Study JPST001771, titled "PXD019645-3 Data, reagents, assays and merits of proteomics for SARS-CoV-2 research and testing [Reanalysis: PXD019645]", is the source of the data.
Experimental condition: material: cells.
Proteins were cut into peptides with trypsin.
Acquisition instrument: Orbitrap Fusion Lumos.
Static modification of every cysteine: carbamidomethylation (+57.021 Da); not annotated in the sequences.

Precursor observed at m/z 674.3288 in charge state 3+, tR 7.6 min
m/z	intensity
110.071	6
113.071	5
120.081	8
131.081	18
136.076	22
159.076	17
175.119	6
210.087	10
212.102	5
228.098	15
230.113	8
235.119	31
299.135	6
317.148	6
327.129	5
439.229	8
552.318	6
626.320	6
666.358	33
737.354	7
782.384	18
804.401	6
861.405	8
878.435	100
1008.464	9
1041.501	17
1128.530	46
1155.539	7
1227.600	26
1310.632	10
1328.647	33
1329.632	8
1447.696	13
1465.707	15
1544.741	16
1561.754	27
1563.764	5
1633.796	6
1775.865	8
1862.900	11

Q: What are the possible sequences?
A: ASSAAAPHTVSYPDNLTYR [0.99]

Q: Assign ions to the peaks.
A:
110.071  imm. H
131.081  a2
136.076  imm. Y
159.076  b2
175.119  y1
212.102  internal-SAA-H2O
228.098  b3-H2O
230.113  internal-SAA
235.119  internal-PH
299.135  b4-H2O
317.148  b4
327.129  internal-PDN
439.229  y3
552.318  y4
666.358  y5
861.405  y7-NH3
878.435  y7
1041.501  y8
1128.530  y9
1227.600  y10
1310.632  y11-H2O
1328.647  y11
1447.696  y12-H2O
1465.707  y12
1544.741  y13-H2O
1633.796  y14
1775.865  y16
1862.900  y17

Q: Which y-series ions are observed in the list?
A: y1, y3, y4, y5, y7, y8, y9, y10, y11, y12, y14, y16 and y17.

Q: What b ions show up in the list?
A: b2 and b4.

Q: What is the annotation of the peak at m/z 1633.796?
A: m/z 1633.796 is labelled y14, which refers to the last 14 residues (APHTVSYPDNLTYR), charge 1+.